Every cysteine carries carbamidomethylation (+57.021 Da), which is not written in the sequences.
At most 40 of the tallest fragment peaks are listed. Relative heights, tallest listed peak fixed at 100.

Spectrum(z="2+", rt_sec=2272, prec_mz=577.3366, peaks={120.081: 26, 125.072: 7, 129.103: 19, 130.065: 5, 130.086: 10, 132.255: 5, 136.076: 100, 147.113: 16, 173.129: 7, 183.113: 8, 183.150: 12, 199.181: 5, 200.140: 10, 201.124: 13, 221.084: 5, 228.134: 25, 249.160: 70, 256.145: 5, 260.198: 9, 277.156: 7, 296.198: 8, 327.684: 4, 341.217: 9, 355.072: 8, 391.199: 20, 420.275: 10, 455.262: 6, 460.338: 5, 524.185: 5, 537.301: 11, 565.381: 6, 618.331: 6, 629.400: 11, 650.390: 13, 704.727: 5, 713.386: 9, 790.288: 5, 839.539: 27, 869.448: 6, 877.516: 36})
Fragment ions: y1 +K 147.113, y2 +L 260.198, y4 +NY 537.301, y5 +I 650.390, y7 +NL 877.516, b2 +YI 277.156, b3 +N 391.199, y1-H2O 129.103, y1-NH3 130.086, a2 249.160, internal IN-CO 200.140, internal IN 228.134, internal INL 341.217, internal NLIN 455.262, imm Y 136.076
Rank 1: YINLINYLK
How sure: high, 99%
Competing matches: nothing close
Modifications: none
Elemental formula: C56H88N12O14
Share of listed intensity explained: 63%
Measured neutral mass: 1152.659 Da
Order taken from the database: Y1-I2, N6-Y7

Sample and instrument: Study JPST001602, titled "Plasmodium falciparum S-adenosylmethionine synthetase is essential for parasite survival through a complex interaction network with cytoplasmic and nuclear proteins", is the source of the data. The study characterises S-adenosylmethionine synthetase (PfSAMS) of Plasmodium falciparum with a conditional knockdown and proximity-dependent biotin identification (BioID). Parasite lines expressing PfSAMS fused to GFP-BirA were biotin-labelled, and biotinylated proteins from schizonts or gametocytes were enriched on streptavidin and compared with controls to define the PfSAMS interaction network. Conditions of this sample: organism: Plasmodium falciparum; strain: NF54; extract: streptavidin pull-down of biotinylated proteins; method: nanoLC-MS/MS Orbitrap Exploris 480 DDA positive mode. enzyme=trypsin. Fragmentation was carried out by HCD.